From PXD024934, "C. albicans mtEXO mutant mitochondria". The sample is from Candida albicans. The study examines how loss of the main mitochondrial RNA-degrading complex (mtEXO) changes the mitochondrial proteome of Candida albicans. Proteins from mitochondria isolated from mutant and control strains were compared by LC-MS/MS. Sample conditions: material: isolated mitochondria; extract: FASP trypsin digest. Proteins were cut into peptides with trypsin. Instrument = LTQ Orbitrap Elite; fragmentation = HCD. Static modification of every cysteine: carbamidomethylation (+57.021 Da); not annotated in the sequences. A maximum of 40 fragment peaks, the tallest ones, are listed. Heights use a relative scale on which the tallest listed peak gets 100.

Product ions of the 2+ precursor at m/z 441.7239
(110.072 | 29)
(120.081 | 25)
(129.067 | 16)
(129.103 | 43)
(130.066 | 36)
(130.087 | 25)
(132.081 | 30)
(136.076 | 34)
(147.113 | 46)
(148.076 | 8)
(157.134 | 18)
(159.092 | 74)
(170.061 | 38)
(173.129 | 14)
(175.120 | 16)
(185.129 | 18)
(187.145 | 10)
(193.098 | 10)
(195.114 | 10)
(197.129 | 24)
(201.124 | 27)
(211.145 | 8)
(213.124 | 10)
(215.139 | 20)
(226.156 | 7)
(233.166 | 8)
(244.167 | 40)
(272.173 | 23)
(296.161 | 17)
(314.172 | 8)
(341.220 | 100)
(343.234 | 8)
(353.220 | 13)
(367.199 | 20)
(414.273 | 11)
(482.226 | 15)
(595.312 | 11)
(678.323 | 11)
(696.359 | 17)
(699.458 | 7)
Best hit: WTIDGYK (confidence 0.99)
Mass error: +5.6 ppm
Explained intensity: 32%
Backbone bonds with an ion: 5 of 6
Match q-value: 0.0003
Precursor neutral mass: 881.433 Da
Order not shown by the fragments: G5-Y6
Ion assignments: y1-H2O (129.103), y1-NH3 (130.087), imm(Y) (136.076), y1 (147.113), imm(W) (159.092), y3 (367.199), y4 (482.226), y5 (595.312), y6 (696.359)